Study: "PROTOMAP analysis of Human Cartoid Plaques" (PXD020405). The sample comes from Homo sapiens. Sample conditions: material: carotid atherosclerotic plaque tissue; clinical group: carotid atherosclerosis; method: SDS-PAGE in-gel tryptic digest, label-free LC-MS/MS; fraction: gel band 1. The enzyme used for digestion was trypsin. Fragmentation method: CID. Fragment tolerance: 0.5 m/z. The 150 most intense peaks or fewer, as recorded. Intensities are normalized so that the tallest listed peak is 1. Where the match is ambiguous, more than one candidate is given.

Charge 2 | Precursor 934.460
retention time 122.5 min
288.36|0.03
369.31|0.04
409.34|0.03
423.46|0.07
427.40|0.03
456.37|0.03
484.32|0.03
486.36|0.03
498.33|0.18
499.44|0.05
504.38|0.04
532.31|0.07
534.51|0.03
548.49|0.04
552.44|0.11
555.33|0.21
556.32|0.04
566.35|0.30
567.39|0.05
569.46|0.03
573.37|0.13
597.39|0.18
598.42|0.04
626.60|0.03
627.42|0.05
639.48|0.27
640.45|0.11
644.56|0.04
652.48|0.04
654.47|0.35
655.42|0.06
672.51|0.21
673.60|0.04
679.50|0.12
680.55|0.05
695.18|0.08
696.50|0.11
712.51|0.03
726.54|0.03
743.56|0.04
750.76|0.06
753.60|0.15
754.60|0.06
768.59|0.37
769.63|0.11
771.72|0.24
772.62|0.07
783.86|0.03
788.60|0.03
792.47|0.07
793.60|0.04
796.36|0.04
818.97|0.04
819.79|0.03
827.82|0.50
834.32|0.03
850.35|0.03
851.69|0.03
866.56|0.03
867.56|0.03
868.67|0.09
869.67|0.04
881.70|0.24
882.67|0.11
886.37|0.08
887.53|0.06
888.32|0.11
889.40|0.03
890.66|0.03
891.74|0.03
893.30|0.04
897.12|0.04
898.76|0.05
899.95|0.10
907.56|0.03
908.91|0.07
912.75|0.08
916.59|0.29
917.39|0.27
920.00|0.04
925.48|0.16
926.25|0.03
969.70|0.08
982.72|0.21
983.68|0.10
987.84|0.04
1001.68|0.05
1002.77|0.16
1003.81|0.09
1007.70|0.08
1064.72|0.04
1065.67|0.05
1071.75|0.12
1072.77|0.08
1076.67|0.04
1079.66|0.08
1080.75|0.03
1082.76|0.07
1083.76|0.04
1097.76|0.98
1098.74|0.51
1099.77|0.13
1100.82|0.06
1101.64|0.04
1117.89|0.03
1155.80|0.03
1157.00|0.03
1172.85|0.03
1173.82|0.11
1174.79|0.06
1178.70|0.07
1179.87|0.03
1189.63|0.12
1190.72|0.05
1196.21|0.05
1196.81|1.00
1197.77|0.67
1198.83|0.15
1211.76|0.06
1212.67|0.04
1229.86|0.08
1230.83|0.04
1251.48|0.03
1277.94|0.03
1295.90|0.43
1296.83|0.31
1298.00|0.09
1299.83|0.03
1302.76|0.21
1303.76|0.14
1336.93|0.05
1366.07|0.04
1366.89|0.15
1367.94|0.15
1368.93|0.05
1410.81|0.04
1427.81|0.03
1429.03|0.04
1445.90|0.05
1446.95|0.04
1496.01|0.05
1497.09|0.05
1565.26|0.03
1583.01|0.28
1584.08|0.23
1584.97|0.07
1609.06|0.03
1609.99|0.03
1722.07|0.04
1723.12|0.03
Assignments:
y10: 1196.81
y9: 1097.76
y10 isotope: 1197.77
y9 isotope: 1098.74
y11: 1295.90
y6: 768.59
b6-H2O: 654.47
y11 isotope: 1296.83
y14: 1583.01
y5: 639.48
y7: 881.70
b7: 771.72
y14 isotope: 1584.08
y8: 982.72
b5-H2O: 555.33
b6: 672.51
precursor-H2O++: 925.48
y12 isotope: 1367.94
y12: 1366.89
b7-H2O: 753.60
b5: 573.37
y7 isotope: 882.67
y6 isotope: 769.63
y5 isotope: 640.45
y4: 552.44
y8 isotope: 983.68
b8-H2O: 868.67
b11: 1229.86
b9-H2O: 969.70
y3: 423.46
b7 isotope: 772.62
b10-H2O: 1082.76
b11-H2O: 1211.76
b6-H2O isotope: 655.42
y13: 1496.01
y13 isotope: 1497.09
b13: 1445.90
b15: 1722.07
a7: 743.56
a6: 644.56
b11-H2O isotope: 1212.67
b8-H2O isotope: 869.67
b10-H2O isotope: 1083.76
b5-H2O isotope: 556.32
b13 isotope: 1446.95
b6 isotope: 673.60
b11 isotope: 1230.83
b14: 1609.06
b14 isotope: 1609.99
y11-H2O: 1277.94
y4-H2O: 534.51
b15 isotope: 1723.12
b4-H2O: 484.32
b13-H2O: 1427.81
Top hit: E[+57.0215]VSEAVVDTLESEYLK, low; else EVSE[+57.0215]AVVDTLESEYLK, very low; else [+57.0215]-EVSEAVVDTLESEYLK, very low